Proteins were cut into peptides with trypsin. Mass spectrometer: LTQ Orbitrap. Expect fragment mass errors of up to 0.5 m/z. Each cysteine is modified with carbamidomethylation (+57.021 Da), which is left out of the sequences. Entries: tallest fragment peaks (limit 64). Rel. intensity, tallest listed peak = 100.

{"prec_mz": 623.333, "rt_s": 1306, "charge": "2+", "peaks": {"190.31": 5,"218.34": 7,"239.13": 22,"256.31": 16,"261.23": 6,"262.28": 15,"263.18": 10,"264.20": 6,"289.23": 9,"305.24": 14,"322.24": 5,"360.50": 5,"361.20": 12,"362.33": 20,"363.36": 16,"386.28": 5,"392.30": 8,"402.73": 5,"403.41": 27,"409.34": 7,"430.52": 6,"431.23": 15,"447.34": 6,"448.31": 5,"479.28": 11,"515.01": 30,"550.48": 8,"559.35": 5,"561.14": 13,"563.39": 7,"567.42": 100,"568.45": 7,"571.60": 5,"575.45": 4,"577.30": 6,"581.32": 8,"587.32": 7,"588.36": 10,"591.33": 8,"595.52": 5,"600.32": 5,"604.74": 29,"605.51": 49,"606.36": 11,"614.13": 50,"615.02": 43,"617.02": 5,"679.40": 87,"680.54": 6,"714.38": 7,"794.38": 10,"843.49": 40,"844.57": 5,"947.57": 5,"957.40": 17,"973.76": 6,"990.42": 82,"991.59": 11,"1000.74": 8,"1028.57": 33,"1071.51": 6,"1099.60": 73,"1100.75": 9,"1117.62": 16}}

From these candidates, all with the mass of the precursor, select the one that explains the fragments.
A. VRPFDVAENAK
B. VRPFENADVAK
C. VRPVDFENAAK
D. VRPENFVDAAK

The peptide is VRPVDFENAAK (C).

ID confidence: near certain
Ion assignments: {"y2": 218.34, "b2-NH3": 239.13, "b2": 256.31, "y3": 289.23, "y4-NH3": 386.28, "y4": 403.41, "y8++": 447.34, "b8++": 479.28, "b9++": 515.01, "b10++ or b5-NH3": 550.48, "b5": 567.42, "b5 M+1": 568.45, "precursor-H2O++": 614.13, "y6": 679.40, "y6 M+1": 680.54, "b6": 714.38, "y7": 794.38, "b7": 843.49, "b7 M+1": 844.57, "b8": 957.40, "y9": 990.42, "y9 M+1": 991.59, "b9": 1028.57, "a10": 1071.51, "b10": 1099.60, "b10 M+1": 1100.75}